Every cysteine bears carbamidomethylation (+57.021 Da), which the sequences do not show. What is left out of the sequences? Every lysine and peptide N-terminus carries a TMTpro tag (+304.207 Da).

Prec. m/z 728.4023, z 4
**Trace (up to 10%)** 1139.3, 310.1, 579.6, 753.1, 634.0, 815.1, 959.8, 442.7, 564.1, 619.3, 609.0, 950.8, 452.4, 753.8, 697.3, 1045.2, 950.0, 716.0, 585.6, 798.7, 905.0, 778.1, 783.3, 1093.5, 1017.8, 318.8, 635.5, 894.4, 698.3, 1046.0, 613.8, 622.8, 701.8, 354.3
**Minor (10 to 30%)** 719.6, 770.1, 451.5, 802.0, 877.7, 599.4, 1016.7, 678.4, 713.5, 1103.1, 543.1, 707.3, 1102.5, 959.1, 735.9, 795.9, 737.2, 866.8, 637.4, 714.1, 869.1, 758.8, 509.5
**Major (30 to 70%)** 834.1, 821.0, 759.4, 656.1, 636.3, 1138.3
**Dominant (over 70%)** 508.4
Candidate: IYPHGLVLLDLQSYDGDAQGK, probability 99%
Molecular formula: C120[13C]14H210N28[15N]4O39 | Calculated monoisotopic mass: 2909.5784 Da | Backbone bonds with an ion: 15 of 20 | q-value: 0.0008 | Protein: Spermine synthase (SMS, P52788)
Fragment ions: y1 (451.5), y2 (508.4), y3 (636.3), y3(2+) (318.8), y4 (707.3), y4(2+) (354.3), y9(2+) (622.8), b3 (678.4), b7(2+) (543.1), b8(2+) (599.4), b9(2+) (656.1), b10(2+) (713.5), b11(2+) (770.1), b12(2+) (834.1), b13(2+) (877.7), b14(2+) (959.1), b15(2+) (1016.7), b16(2+) (1045.2), b17(2+) (1102.5), b18(2+) (1138.3), y3-17 (619.3), y1 iso1 (452.4), y2 iso1 (509.5), y3 iso1 (637.4)

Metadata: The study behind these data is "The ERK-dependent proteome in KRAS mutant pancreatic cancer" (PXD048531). Derived from Homo sapiens. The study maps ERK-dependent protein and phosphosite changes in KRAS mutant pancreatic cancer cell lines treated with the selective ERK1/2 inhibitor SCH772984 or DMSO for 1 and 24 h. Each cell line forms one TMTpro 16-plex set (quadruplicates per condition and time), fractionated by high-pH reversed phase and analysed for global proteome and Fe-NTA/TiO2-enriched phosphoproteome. Conditions of this sample: material: cultured cells; health: pancreatic ductal adenocarcinoma (KRAS mutant); extract: total peptides (global proteome); multiplexed conditions: SCH772984 1 uM vs vehicle (DMSO), 1 h and 24 h; fraction: 15. The digest was prepared with trypsin. Fragment spectra were generated by CID and measured on Orbitrap Fusion Lumos. Low-resolution MS/MS; allow 0.5 m/z on fragment masses.